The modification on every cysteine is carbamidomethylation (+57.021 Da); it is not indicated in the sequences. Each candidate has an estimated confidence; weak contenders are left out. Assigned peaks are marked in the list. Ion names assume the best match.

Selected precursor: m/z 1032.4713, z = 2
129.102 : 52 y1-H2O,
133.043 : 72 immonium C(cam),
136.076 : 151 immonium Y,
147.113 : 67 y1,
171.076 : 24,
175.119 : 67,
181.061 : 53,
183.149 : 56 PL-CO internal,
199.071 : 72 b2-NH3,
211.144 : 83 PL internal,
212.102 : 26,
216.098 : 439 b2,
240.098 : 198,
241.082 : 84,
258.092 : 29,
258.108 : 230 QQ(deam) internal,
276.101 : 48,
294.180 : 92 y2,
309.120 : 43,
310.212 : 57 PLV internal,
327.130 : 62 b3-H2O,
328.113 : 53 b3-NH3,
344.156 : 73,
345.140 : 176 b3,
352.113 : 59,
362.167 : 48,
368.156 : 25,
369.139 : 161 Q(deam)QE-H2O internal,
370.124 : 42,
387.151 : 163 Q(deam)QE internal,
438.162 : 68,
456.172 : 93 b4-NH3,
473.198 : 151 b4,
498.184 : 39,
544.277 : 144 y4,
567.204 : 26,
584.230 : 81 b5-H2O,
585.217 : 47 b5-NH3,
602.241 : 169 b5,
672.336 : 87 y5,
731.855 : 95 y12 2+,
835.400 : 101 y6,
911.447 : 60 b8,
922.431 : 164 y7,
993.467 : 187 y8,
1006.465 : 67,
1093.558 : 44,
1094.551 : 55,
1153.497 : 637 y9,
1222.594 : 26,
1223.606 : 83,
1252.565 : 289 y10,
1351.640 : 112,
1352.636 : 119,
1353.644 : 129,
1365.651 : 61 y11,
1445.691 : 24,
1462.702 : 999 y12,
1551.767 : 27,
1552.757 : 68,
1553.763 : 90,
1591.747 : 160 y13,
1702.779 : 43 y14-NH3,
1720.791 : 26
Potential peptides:
#1 SQQ(deam)QEPLVCASYQSYFK, good
#2 SQQQ(deam)EPLVCASYQSYFK, speculative
Formula: C91H134N22O31S
Bond coverage: 14 of 16
From protein: Keratin, type I cuticular Ha3-I (KRT33A, O76009)
Protein positions: 92-108
Order taken from the database: S1-Q2, S14-Y15

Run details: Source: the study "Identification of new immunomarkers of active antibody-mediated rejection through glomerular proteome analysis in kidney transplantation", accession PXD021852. The origin of the sample is Homo sapiens. Sample details: material: laser-microdissected glomeruli from FFPE kidney allograft biopsy. The protease used was trypsin. MS used: Orbitrap Fusion Lumos.